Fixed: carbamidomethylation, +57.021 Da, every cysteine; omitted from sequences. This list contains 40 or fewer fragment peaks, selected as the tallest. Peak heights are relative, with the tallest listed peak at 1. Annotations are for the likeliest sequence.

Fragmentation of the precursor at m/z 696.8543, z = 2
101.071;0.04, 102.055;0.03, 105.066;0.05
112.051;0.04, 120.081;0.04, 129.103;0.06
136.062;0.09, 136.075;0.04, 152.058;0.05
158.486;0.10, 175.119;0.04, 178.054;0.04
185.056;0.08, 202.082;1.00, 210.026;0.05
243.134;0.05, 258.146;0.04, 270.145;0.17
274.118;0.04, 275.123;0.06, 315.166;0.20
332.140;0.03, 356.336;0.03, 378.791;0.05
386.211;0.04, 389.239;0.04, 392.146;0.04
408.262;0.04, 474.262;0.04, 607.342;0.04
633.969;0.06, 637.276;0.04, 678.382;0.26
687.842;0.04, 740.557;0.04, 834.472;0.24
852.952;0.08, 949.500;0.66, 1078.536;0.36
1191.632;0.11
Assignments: imm. E = 102.055 | imm. F = 120.081 | y1-H2O = 129.103 | b2-NH3 = 185.056 | b2 = 202.082 | internal LE = 243.134 | y2-H2O = 258.146 | b3 = 315.166 | y3 = 389.239 | y5 = 607.342 | y6 = 678.382 | prec-H2O²⁺ = 687.842 | y8 = 834.472 | y9 = 949.500 | y10 = 1078.536 | y11 = 1191.632
Proposed peptides:
#1 SNLEDGVAFAIEK | confident, 99%
Mods: none
Calculated mass: 1391.6933 Da
Share of listed intensity explained: 71%
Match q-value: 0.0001
Protein match: Sugar phosphatase YidA (yidA, P0A8Y5)
Species: Escherichia coli
Neutral mass: 1391.694 Da

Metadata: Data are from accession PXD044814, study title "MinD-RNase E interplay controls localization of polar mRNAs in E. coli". Biological source: Escherichia coli. The study asks which proteins localize E. coli mRNAs to the cell poles. Polar transcripts tagged with MS2 binding sites, or an untagged binding-site control, were expressed in a minicell-producing strain. Proteins bound to MS2-GFP were pulled down from purified minicells with anti-GFP and identified by LC-MS/MS. Recorded for this sample: strain: chi1488 (minicell-producing); material: minicells (cell poles); extract: anti-GFP pull-down of MS2-GFP-bound RNA, on-bead tryptic digest. The protease here was trypsin. Instrument: Q Exactive Plus. Fragment m/z values are singly charged equivalents where a charge could be assigned, and as recorded otherwise.